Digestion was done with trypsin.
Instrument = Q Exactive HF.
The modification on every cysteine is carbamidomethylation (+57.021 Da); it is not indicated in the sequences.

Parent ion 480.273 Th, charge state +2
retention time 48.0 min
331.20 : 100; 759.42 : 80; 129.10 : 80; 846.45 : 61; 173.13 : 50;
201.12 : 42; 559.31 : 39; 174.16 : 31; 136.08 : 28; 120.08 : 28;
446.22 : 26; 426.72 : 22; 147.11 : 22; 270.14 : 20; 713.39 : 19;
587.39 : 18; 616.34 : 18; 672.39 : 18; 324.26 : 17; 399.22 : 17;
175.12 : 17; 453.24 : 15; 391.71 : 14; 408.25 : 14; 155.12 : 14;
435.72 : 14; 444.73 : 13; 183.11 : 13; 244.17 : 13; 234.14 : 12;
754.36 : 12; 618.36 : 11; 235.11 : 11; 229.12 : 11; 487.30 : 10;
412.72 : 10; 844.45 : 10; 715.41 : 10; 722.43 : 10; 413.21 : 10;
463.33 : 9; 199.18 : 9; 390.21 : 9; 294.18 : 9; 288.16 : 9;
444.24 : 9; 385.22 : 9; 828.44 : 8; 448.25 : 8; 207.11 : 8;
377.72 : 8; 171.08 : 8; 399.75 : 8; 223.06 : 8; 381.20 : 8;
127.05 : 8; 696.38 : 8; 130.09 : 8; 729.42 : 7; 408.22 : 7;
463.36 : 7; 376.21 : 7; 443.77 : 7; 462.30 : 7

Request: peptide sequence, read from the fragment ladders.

A precursor at m/z 480.273 with charge 2+ means a neutral mass of 958.531 Da.

y-ion ladder, read starting at the C-terminus, from H2O plus a proton (19.018):
y1 147.11: +128.09 = K
y2 234.14: +87.03 = S
y3 331.20: +97.06 = P
y4 446.22: +115.02 = D
y5 559.31: +113.09 = L/I
y6 672.39: +113.08 = L/I
y7 759.42: +87.03 = S
y8 846.45: +87.03 = S
What remains between the final y ion and the whole peptide (MH+)? 113.09 = L/I

b series from the N-terminal end, starting value H+ (1.007):
b2 201.12: +200.11 = a mass that would fit L/I + S, or T + V
b3 288.16: +87.04 = S

LSSLLDPSK, calculated mass 958.534 Da, is the peptide that was matched. Note that the steps do not separate L from I.

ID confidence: 99%
Matched peaks: y(3) (331.20), y(7) (759.42), y(1)-H2O (129.10), y(8) (846.45), a(2) (173.13), b(2) (201.12), y(5) (559.31), y(4) (446.22), y(1) (147.11), b(3)-H2O (270.14), y(6) (672.39), b(2)-H2O (183.11), y(2) (234.14), int LD (229.12), b(3) (288.16), y(1)-NH3 (130.09)